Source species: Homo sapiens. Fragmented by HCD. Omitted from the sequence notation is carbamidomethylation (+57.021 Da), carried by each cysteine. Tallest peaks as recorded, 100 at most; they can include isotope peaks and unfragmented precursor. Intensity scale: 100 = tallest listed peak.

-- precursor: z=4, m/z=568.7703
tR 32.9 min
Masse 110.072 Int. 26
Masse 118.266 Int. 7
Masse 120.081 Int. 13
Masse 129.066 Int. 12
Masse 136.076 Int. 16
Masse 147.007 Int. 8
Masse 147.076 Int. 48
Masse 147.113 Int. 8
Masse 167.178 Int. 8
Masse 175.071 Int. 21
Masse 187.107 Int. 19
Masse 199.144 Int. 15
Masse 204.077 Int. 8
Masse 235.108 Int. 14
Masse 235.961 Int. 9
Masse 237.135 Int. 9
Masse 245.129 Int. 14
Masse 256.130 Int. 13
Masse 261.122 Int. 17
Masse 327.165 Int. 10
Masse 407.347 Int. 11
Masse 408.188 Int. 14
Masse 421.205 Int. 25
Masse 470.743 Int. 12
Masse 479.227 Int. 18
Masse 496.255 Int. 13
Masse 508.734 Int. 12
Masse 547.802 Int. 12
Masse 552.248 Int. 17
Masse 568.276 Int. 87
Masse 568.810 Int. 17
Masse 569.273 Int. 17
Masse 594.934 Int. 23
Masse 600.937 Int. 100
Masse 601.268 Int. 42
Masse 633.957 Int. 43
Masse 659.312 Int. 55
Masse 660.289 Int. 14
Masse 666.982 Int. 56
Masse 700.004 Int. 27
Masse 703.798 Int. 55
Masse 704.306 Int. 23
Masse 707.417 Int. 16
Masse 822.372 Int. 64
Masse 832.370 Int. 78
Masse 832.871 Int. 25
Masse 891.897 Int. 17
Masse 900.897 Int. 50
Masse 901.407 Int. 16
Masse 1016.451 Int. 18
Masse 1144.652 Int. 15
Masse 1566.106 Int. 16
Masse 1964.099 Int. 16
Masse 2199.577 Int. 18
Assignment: SSVVVHSGISSESGHYYSYAR
Match confidence: confident
Alternative assignments: none in contention
Modified residues: none | Formula: C99H146N28O34 | Intensity explained: 69% | Backbone bonds with an ion: 12 of 20 | Protein: Ubiquitin carboxyl-terminal hydrolase 38 (USP38, Q8NB14) | Location: 843-863 | Observed mass: 2271.052 Da
Identified fragments: {"496.255": "y4+", "659.312": "y5+", "822.372": "y6+", "1016.451": "y8+", "508.734": "y8++", "552.248": "y9++", "660.289": "y11++", "703.798": "y12++", "832.370": "y15++", "900.897": "y16++", "600.937": "y16+++", "633.957": "y17+++", "666.982": "y18+++", "700.004": "y19+++", "175.071": "b2+", "479.227": "y4-NH3+", "891.897": "y16-H2O++", "256.130": "b3-H2O+", "147.076": "a2+", "187.107": "int. SV", "199.144": "int. VV", "235.108": "int. YA", "237.135": "int. VH", "110.072": "imm(H)", "136.076": "imm(Y)", "601.268": "y16+++ M+1", "704.306": "y12++ M+1", "832.871": "y15++ M+1", "901.407": "y16++ M+1"}